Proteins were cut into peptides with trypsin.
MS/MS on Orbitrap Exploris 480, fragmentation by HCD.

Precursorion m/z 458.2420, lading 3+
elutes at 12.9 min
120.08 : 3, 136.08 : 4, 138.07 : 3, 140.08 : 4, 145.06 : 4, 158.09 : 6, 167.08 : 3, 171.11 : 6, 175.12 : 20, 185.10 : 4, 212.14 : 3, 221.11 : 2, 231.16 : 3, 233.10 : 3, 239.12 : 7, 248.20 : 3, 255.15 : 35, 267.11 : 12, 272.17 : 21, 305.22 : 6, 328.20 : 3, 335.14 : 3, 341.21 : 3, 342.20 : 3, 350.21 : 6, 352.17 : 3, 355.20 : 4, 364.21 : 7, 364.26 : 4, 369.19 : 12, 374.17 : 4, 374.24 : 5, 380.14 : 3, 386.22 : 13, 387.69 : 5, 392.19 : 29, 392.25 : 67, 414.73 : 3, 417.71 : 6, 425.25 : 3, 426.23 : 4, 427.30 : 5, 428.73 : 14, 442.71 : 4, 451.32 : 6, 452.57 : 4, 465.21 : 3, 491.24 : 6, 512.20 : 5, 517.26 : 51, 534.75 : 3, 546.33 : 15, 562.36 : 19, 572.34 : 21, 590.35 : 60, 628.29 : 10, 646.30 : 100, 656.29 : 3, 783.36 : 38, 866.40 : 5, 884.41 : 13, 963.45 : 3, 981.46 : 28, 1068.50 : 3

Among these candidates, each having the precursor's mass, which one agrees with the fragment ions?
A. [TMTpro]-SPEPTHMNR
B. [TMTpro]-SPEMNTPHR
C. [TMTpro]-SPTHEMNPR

Answer: C
Matched b and y ions: 6 for A, 6 for B and 15 for C.

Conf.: firm
What each peak is: 158.09 y1-NH3; 175.12 y1; 221.11 internal-TH-H2O; 239.12 internal-TH; 255.15 y2-NH3; 267.11 internal-HE; 272.17 y2; 305.22 intact tag; 355.20 b4-H2O++; 364.21 b4++; 364.26 a1; 369.19 y3-NH3; 386.22 y3; 392.19 y6++; 392.25 b1; 428.73 b5++; 442.71 y7++; 465.21 internal-PTHE; 491.24 y8++; 512.20 internal-HEMN; 517.26 y4; 562.36 a3; 572.34 b3-H2O; 590.35 b3; 628.29 y5-H2O; 646.30 y5; 783.36 y6; 866.40 y7-H2O; 884.41 y7; 963.45 y8-H2O; 981.46 y8